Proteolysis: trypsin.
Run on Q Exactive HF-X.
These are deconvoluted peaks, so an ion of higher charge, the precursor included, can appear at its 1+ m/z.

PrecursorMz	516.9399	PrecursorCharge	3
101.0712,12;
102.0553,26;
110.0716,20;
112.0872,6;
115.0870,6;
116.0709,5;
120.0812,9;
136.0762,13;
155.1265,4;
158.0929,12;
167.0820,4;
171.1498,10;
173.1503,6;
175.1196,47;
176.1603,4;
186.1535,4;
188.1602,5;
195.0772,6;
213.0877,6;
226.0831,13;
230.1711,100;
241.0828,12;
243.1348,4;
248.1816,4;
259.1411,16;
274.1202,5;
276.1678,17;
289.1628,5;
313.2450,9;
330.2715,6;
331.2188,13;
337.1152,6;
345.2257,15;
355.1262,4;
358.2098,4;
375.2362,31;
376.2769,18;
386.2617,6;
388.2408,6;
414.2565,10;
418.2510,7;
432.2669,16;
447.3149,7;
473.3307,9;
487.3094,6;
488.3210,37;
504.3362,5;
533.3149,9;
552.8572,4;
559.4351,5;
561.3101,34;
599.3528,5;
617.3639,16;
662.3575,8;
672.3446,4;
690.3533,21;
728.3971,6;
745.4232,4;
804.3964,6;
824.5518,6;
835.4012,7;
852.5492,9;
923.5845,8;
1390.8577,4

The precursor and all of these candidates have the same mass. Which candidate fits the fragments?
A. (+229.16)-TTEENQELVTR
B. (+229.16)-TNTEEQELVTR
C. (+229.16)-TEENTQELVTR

Which one? A, (+229.16)-TTEENQELVTR.

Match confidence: very high, 99%
Fragment assignments: 101.0712 -> immonium Q, 102.0553 -> immonium E, 112.0872 -> immonium R-NH3, 158.0929 -> y1-NH3, 175.1196 -> y1, 230.1711 -> cleaved tag, 243.1348 -> internal EL, 259.1411 -> y2-NH3, 276.1678 -> y2, 331.2188 -> b1, 358.2098 -> y3-NH3, 375.2362 -> y3, 414.2565 -> b2-H2O, 432.2669 -> b2, 488.3210 -> y4, 533.3149 -> a3, 561.3101 -> b3, 599.3528 -> y5-H2O, 617.3639 -> y5, 662.3575 -> a4, 672.3446 -> b4-H2O, 690.3533 -> b4, 728.3971 -> y6-NH3, 745.4232 -> y6, 804.3964 -> b5